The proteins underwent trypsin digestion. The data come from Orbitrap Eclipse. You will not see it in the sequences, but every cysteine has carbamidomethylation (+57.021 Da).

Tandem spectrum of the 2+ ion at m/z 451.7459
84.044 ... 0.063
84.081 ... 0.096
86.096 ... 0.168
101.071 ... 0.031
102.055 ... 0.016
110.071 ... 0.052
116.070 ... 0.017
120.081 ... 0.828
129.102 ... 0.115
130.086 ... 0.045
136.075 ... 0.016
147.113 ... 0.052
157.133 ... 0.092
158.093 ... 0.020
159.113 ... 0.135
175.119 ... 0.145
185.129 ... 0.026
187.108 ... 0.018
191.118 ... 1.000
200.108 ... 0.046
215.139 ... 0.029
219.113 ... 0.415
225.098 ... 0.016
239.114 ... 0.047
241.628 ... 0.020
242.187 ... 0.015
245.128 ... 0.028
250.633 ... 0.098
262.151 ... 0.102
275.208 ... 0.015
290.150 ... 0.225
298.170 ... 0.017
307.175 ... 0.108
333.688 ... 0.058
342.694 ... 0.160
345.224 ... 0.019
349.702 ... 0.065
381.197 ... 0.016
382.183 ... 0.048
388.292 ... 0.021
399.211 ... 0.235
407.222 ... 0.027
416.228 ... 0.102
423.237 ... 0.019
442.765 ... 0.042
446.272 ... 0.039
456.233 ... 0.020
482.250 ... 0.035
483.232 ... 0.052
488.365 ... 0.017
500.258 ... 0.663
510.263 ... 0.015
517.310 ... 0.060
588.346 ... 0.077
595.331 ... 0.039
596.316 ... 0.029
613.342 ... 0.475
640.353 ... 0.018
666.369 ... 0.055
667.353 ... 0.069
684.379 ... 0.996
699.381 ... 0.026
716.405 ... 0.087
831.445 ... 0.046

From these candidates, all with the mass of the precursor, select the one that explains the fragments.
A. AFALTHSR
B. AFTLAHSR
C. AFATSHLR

Candidate A: AFALTHSR. b and y ions that find a matching peak: 13 for A, 8 for B and 9 for C.

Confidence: 0.99
Explained peaks:
- 191.118: a2
- 684.379: y6
- 120.081: imm F
- 500.258: y4
- 613.342: y5
- 219.113: b2
- 399.211: y3
- 290.150: b3
- 86.096: imm L/I
- 342.694: y6²⁺
- 175.119: y1
- 307.175: y5²⁺
- 416.228: y7²⁺
- 262.151: y2
- 250.633: y4²⁺
- 157.133: internal AL-CO
- 667.353: y6-NH3
- 333.688: y6-H2O²⁺
- 666.369: y6-H2O
- 110.071: imm H
- 483.232: y4-NH3
- 382.183: y3-NH3
- 239.114: internal TH
- 831.445: y7
- 595.331: y5-H2O
- 482.250: y4-H2O
- 215.139: internal LT
- 596.316: y5-NH3
- 245.128: y2-NH3
- 407.222: y7-H2O²⁺
- 185.129: internal AL
- 241.628: y4-H2O²⁺
- 158.093: y1-NH3
- 423.237: internal ALTH
- 298.170: y5-H2O²⁺
- 381.197: y3-H2O
- 225.098: internal HS